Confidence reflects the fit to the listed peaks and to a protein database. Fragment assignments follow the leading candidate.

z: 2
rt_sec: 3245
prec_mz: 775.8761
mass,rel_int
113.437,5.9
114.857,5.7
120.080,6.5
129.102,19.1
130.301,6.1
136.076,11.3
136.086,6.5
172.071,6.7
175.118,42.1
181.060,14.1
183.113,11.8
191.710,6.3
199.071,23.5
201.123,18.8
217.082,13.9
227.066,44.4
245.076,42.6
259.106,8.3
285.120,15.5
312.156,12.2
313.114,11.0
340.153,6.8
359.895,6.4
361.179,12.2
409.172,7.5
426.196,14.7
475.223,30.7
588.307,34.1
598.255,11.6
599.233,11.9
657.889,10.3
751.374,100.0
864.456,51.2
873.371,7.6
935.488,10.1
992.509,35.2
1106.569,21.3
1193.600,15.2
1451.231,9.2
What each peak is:
- y1 +R, 175.118
- y3 +GE, 361.179
- y4 +N, 475.223
- y5 +L, 588.307
- y6 +Y, 751.374
- y7 +I, 864.456
- y8 +A, 935.488
- y9 +G, 992.509
- y10 +N, 1106.569
- y11 +S, 1193.600
- b2 +ED, 245.076
- b2-H2O, 227.066
- b3-H2O, 340.153
- b6-H2O, 598.255
- b6-NH3, 599.233
- a2, 217.082
- internal NG, 172.071
- internal IS-H2O, 183.113
- internal IS, 201.123
- imm Y, 136.076
Putative IDs:
* EDISNGAIYLNGER: near certain
Modified residues: none; Matched intensity: 73%; Cleavages seen: 11 of 13; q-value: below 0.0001; Species: Priestia megaterium; Measured neutral mass: 1549.738 Da; Residues whose order the peaks leave open: E1-D2, G12-E13

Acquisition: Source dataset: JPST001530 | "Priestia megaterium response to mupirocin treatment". The analysed material came from Priestia megaterium NBRC 15308 = ATCC 14581. Recorded for this sample: strain: NBRC 15308 (ATCC 14581). The proteins were cleaved with trypsin. The mass spectrometer was Q Exactive.